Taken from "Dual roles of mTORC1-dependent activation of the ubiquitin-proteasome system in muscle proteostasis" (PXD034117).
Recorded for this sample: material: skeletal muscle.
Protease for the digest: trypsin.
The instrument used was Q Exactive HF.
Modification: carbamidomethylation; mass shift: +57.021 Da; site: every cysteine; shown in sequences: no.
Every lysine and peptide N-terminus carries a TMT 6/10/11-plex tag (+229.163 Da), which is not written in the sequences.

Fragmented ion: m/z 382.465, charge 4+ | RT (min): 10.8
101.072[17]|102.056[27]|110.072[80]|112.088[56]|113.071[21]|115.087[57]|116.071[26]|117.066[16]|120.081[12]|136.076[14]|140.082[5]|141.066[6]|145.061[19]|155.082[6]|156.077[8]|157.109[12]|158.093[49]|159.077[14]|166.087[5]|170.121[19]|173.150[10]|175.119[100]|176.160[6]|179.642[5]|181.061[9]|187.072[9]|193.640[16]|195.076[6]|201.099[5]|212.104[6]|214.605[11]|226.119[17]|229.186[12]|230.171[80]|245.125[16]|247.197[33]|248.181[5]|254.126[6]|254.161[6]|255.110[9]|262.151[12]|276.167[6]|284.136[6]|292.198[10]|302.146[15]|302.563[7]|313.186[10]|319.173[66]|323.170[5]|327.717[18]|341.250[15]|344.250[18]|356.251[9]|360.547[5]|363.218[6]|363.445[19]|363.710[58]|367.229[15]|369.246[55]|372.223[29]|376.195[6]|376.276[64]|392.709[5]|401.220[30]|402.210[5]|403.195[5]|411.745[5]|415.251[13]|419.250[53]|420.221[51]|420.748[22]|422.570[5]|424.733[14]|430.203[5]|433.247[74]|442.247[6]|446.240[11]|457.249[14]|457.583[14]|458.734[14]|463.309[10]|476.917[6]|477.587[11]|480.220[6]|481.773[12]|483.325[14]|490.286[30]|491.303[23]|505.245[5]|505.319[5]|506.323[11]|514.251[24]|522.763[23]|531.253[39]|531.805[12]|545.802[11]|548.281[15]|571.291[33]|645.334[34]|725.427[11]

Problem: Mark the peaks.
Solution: Q immonium (101.072), R-NH3 immonium (112.088), y1-H2O (157.109), y1-NH3 (158.093), y1 (175.119), b1++ (193.640), tag ion (230.171), y2-NH3 (245.125), y2 (262.151), y3-NH3 (302.146), y3 (319.173), y6++ (323.170), b4++ (363.710), y7-NH3++ (392.709), y7++ (401.220), y4-H2O (402.210), y4-NH3 (403.195), y4 (420.221), b9+++ (422.570), b5-NH3++ (433.247), y8++ (458.734), b6-NH3++ (481.773), b2 (483.325), b6++ (490.286), y9-NH3++ (514.251), y9++ (522.763), y5-NH3 (531.253), b7-NH3++ (545.802), y5 (548.281), y10++ (571.291), y6 (645.334)

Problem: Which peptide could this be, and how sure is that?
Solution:
- RPQDRPQTGSR, secure

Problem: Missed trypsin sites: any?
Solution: It has none.